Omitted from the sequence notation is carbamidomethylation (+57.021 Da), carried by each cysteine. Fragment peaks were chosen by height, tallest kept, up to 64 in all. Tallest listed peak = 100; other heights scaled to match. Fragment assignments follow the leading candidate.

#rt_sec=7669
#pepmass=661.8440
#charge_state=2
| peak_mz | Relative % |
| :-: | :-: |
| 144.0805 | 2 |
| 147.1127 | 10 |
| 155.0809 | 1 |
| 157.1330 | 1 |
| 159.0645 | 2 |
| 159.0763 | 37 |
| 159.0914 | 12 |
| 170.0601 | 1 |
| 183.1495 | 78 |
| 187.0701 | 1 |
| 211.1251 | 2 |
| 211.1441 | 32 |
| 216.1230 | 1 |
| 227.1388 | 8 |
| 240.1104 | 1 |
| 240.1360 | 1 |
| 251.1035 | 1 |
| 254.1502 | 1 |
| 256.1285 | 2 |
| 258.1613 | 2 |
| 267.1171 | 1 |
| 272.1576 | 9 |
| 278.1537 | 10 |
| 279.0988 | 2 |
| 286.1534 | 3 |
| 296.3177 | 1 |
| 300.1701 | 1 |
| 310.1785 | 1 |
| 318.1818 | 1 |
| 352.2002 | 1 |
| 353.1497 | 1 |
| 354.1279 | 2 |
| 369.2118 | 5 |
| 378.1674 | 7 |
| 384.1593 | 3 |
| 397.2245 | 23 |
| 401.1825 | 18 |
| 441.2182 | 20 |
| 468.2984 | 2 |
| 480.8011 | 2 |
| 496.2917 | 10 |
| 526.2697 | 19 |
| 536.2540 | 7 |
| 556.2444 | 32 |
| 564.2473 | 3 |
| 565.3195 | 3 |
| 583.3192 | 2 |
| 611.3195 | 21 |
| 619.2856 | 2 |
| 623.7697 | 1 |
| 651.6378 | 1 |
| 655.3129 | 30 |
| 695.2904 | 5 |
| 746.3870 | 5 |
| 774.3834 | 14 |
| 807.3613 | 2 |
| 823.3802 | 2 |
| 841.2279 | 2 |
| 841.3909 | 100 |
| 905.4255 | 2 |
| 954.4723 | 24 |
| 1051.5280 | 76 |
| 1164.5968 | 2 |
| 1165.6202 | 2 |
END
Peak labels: 147.1127 = y1 +K, 278.1537 = y2 +M, 441.2182 = y3 +Y, 556.2444 = y4 +D, 655.3129 = y5 +V, 841.3909 = y6 +W, 954.4723 = y7 +I, 1051.5280 = y8 +P, 526.2697 = y8++, 1164.5968 = y9 +L, 159.0763 = b2 +SA, 272.1576 = b3 +L, 369.2118 = b4 +P, 823.3802 = y6-H2O, 254.1502 = b3-H2O, 183.1495 = LP-CO internal, 211.1441 = LP internal, 251.1035 = DY-CO internal, 258.1613 = WV-CO internal, 279.0988 = DY internal, 286.1534 = WV internal, 300.1701 = IW internal, 378.1674 = VDY internal, 397.2245 = PIW internal, 401.1825 = WVD internal, 496.2917 = PIWV internal, 564.2473 = WVDY internal, 611.3195 = PIWVD internal, 774.3834 = PIWVDY internal, 159.0914 = imm W
Likeliest peptide: SALPIWVDYMK
Posterior probability: 99%
Chemical formula: C63H95N13O16S
Backbone bonds with an ion: 9 of 10
Residues the ladder does not order: S1-A2

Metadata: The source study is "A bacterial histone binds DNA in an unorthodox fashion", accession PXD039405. The sample: organism: Bdellovibrio bacteriovorus; material: cells; extract: whole cell extract; method: Q Exactive, HCD, 120 min gradient. The peptides result from digestion with trypsin. Ion dissociation was performed by HCD.